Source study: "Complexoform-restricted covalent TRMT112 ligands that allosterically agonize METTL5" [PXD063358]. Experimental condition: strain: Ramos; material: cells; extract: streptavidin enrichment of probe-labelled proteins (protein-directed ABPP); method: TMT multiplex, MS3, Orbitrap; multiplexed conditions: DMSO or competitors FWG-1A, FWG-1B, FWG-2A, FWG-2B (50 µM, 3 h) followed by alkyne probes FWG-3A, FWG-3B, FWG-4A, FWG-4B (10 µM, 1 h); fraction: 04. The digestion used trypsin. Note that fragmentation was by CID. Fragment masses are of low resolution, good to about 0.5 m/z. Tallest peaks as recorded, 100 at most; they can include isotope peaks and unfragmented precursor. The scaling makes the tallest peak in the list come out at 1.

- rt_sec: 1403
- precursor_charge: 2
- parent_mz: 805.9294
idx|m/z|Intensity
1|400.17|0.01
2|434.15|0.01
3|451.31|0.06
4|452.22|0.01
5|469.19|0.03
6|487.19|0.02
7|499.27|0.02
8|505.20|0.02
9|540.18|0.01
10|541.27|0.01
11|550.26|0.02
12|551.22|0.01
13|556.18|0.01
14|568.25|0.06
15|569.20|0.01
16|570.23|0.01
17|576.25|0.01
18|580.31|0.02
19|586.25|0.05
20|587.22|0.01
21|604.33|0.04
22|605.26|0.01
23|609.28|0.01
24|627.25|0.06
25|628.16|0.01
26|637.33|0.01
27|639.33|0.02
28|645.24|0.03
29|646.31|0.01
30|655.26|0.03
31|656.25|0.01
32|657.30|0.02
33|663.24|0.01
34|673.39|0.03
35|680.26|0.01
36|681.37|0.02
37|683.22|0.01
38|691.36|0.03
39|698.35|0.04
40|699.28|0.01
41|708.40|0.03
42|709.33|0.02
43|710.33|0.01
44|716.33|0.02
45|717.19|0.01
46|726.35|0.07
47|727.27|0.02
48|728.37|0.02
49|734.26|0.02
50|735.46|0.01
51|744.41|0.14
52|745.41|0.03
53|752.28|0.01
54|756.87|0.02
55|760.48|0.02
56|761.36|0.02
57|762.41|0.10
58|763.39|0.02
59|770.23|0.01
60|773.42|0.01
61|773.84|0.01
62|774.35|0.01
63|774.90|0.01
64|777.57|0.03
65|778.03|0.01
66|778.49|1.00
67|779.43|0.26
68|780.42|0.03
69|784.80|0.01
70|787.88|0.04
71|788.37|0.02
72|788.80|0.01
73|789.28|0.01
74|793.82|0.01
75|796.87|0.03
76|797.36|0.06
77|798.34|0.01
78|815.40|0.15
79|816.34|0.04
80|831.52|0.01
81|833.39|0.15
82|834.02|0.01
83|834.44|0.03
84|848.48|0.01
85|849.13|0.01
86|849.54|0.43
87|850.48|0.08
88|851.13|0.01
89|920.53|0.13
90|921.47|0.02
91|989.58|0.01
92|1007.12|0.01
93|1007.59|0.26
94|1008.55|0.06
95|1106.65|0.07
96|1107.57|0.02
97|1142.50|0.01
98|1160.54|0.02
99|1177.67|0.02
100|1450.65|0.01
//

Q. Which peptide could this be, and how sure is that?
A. SSASTAVSAAPTEK[+304.2071]
Match probability: 99%
Alternatives: none close

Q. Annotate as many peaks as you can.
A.
| m/z | ion |
|---|---|
| 451.31 | y1 |
| 452.22 | y1 M+1 |
| 487.19 | b6-18 |
| 586.25 | b7-18 |
| 587.22 | b7-18 M+1 |
| 604.33 | b7 |
| 605.26 | b7 M+1 |
| 673.39 | b8-18 |
| 691.36 | b8 |
| 744.41 | b9-18 |
| 760.48 | y4-18 |
| 761.36 | y4-17 |
| 762.41 | b9 |
| 763.39 | b9 M+1 |
| 778.49 | y4 |
| 779.43 | y4 M+1 |
| 796.87 | p-18(2+) |
| 815.40 | b10-18 |
| 816.34 | b10-18 M+1 |
| 833.39 | b10 |
| 849.54 | y5 |
| 850.48 | y5 M+1 |
| 920.53 | y6 |
| 921.47 | y6 M+1 |
| 1007.59 | y7 |
| 1008.55 | y7 M+1 |
| 1106.65 | y8 |
| 1107.57 | y8 M+1 |
| 1160.54 | b13 |

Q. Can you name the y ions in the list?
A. y1, y4, y5, y6, y7 and y8.

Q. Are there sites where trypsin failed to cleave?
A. No site was missed.